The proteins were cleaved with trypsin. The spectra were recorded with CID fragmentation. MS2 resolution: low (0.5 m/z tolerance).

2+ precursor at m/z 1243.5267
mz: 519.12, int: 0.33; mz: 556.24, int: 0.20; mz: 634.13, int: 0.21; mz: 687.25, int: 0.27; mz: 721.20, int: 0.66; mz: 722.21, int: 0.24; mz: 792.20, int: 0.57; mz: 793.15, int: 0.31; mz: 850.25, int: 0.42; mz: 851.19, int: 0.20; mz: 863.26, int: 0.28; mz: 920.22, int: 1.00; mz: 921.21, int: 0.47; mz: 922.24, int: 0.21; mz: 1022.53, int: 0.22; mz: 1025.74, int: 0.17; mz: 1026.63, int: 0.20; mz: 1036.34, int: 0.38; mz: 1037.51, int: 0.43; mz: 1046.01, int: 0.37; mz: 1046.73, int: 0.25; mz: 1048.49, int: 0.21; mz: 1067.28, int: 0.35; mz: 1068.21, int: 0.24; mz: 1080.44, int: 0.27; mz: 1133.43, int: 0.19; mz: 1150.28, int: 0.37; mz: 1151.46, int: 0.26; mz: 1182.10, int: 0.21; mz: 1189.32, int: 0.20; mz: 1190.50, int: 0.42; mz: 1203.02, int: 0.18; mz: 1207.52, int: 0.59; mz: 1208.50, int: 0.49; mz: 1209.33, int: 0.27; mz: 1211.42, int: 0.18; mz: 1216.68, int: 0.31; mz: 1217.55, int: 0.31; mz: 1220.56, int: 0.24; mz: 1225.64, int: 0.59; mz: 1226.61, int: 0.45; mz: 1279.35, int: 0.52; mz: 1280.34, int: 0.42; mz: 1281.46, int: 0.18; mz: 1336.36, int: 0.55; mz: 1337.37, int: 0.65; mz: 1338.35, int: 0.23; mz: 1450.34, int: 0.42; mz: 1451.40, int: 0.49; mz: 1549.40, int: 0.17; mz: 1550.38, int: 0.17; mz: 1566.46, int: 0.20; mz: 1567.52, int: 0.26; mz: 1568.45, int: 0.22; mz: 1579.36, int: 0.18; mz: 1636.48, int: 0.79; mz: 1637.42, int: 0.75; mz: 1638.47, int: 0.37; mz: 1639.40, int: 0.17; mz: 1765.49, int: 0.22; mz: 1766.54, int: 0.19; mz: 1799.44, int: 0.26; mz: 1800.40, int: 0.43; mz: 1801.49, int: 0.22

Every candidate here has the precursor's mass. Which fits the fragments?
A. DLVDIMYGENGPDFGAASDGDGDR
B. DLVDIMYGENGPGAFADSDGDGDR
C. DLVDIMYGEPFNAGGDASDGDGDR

Best fit: A

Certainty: secure, 99%
Fragment ions:
519.12	y5
634.13	y6
721.20	y7
792.20	y8
863.26	y9
920.22	y10
1067.28	y11
1279.35	y13
1336.36	y14
1450.34	y15
1579.36	y16
1636.48	y17
1799.44	y18
1022.53	y20 2+
556.24	b5
687.25	b6
850.25	b7
1036.34	b9
1150.28	b10
1207.52	b11
1566.46	b14
1765.49	b17
1133.43	b10-NH3
1189.32	b11-H2O
722.21	y7 M+1
793.15	y8 M+1
851.19	b7 M+1
921.21	y10 M+1
1068.21	y11 M+1
1151.46	b10 M+1
1208.50	b11 M+1
1280.34	y13 M+1
1637.42	y17 M+1
1766.54	b17 M+1